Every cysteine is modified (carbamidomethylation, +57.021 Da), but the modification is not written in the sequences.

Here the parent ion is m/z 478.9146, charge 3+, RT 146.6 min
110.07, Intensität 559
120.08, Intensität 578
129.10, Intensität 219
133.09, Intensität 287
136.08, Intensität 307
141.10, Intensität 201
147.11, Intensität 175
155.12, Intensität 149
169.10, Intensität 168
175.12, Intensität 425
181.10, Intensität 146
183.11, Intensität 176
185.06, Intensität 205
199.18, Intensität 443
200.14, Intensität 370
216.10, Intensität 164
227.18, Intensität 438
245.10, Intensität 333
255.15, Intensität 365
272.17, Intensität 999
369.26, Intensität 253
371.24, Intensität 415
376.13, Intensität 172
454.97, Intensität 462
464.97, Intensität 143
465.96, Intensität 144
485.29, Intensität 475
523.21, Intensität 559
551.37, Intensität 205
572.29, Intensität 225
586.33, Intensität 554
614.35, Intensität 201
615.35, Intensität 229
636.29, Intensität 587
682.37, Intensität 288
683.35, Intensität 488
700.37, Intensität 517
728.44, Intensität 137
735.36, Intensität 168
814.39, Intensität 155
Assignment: M[+15.9949]PMFIVNTNVPR - strong, 95%
Modifications: oxidation on M1 | Theoretical neutral mass: 1433.7159 Da | Source protein: Macrophage migration inhibitory factor (MIF, P14174) | Observed mass: 1433.722 Da | Order taken from the database: M1-P2
Annotated peaks:
* 175.12 = y1
* 272.17 = y2
* 371.24 = y3
* 485.29 = y4
* 586.33 = y5
* 700.37 = y6
* 245.10 = b2
* 376.13 = b3
* 523.21 = b4
* 636.29 = b5
* 735.36 = b6
* 255.15 = y2-NH3
* 682.37 = y6-H2O
* 683.35 = y6-NH3
* 181.10 = b2-CH4SO
* 572.29 = b5-CH4SO
* 216.10 = int NT
* 120.08 = immonium F

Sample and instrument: This sample is of Homo sapiens origin. Sample details: strain: HEK293T; material: cells; method: Q Exactive, data-dependent MS/MS. Protein cleavage by trypsin. Fragmentation type: HCD.